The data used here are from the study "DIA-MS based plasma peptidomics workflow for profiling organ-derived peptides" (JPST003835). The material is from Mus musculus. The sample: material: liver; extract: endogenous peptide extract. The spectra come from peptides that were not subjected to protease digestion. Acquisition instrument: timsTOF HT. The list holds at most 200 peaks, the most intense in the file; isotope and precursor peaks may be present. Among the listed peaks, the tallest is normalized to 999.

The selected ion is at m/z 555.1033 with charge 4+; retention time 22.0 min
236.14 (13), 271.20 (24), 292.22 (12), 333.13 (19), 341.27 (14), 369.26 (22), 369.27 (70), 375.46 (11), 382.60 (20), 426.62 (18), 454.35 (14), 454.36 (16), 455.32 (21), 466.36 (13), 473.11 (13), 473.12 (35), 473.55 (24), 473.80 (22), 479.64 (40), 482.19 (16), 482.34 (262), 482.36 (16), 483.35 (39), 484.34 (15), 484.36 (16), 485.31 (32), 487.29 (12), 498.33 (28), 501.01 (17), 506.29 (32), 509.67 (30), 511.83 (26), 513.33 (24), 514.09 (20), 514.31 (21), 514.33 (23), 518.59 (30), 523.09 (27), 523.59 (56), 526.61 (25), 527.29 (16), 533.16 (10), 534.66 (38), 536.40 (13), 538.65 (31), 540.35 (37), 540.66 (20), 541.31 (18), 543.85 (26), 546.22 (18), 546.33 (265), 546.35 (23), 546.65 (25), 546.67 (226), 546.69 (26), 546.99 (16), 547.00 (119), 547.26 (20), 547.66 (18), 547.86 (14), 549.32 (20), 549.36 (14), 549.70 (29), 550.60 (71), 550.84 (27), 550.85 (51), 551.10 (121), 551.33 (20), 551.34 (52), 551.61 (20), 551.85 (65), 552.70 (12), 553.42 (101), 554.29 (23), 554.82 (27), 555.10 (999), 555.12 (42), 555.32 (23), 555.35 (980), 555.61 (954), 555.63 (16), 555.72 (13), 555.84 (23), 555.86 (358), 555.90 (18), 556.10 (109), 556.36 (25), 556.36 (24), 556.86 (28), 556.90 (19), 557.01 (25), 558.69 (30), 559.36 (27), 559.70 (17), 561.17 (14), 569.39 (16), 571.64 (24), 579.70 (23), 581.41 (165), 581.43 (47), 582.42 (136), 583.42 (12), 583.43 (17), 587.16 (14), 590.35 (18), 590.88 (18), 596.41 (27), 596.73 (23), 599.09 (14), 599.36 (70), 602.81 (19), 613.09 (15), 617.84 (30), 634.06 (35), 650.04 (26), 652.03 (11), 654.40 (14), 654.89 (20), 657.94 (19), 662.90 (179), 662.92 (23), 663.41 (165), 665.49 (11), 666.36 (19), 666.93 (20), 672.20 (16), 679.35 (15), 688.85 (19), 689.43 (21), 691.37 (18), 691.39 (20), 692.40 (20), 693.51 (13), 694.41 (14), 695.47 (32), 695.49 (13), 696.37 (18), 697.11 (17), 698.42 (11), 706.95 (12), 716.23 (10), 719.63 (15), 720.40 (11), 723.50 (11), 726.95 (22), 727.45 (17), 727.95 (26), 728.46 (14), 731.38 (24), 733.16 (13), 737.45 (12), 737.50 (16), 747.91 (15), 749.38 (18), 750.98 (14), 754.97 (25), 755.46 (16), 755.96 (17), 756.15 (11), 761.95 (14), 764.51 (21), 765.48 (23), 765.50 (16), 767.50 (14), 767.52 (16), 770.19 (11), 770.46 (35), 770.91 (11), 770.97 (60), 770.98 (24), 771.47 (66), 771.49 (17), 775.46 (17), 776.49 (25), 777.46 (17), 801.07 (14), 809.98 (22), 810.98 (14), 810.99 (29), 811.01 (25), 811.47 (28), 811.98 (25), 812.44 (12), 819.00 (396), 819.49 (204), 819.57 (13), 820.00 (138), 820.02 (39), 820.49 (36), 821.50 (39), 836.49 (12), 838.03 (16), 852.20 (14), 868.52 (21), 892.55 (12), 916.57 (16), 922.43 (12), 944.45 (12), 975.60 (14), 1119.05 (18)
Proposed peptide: RIVLVPSKKVRLHFLQRQ
Match confidence: firm
Mods: none
Elemental formula: C102H177N33O22
Theoretical neutral mass: 2216.3746 Da
Share of listed intensity explained: 60%
Bonds covered: 10 of 17
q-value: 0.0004
Source protein: Sterol 26-hydroxylase, mitochondrial (Cyp27a1, Q9DBG1)
Organism: Mus musculus
Interpreted peaks: a(3) 341.27, b(3) 369.27, a(4) 454.35, b(4) 482.34, b(4) isotope 483.35, b(13)³⁺ 509.67, y(4)-NH3 527.29, PSKKV internal 540.35, y(13)³⁺ 546.33, y(13)³⁺ isotope 546.67, y(13)³⁺ 2nd isotope 547.00, y(8)²⁺ 549.32, prec-H2O⁴⁺ 550.60, prec-NH3⁴⁺ 550.84, prec-H2O⁴⁺ isotope 550.85, a(5) 553.42, prec⁴⁺ 555.10, prec⁴⁺ isotope 555.35, prec⁴⁺ 2nd isotope 555.61, b(14)³⁺ 558.69, b(5) 581.41, y(9)-NH3²⁺ 590.35, y(10)-NH3²⁺ 654.40, y(10)²⁺ 662.90, y(10)²⁺ isotope 663.41, y(5) 691.39, b(12)²⁺ 695.47, y(11)²⁺ 726.95, y(11)²⁺ isotope 727.45, y(11)²⁺ 2nd isotope 727.95, y(12)-NH3²⁺ 761.95, y(12)²⁺ 770.46, y(12)²⁺ isotope 770.97, y(12)²⁺ 2nd isotope 771.47, y(13)-H2O²⁺ 809.98, y(13)²⁺ 819.00, y(13)²⁺ isotope 819.49, y(13)²⁺ 2nd isotope 820.00, y(13)²⁺ 3rd isotope 820.49, y(14)²⁺ 868.52, y(15)-NH3²⁺ 916.57